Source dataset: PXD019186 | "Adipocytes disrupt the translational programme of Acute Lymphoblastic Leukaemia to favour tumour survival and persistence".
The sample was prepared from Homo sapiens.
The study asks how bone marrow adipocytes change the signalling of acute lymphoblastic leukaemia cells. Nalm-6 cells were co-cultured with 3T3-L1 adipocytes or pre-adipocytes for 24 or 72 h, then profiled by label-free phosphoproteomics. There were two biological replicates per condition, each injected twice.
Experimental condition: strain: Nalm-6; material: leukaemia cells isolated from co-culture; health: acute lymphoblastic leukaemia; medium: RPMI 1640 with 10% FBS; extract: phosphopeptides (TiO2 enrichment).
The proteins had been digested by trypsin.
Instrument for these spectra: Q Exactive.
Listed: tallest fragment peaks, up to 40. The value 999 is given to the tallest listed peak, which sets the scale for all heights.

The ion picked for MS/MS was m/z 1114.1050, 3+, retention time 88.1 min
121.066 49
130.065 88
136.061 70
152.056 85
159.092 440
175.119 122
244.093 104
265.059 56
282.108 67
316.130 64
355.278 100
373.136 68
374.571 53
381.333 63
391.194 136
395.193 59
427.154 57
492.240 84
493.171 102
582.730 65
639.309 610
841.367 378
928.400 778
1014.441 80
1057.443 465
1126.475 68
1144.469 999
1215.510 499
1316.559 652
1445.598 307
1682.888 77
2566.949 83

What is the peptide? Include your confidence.
S(ph)PDLSNQNSDQANEEWETASESSDFTSER (90%); else SPDLS(ph)NQNSDQANEEWETASESSDFTSER (5%)

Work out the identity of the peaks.
159.092  imm(W)
175.119  y1
244.093  internal-DQ
265.059  b2
282.108  b3-H3PO4
316.130  internal-EW
373.136  internal-NEE
391.194  y3
395.193  b4-H3PO4
492.240  y4
493.171  b4
639.309  y5
841.367  y7
928.400  y8
1057.443  y9
1126.475  y10-H2O
1144.469  y10
1215.510  y11
1316.559  y12
1445.598  y13

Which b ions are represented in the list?
b2 and b4.

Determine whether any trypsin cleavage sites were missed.
Zero missed sites.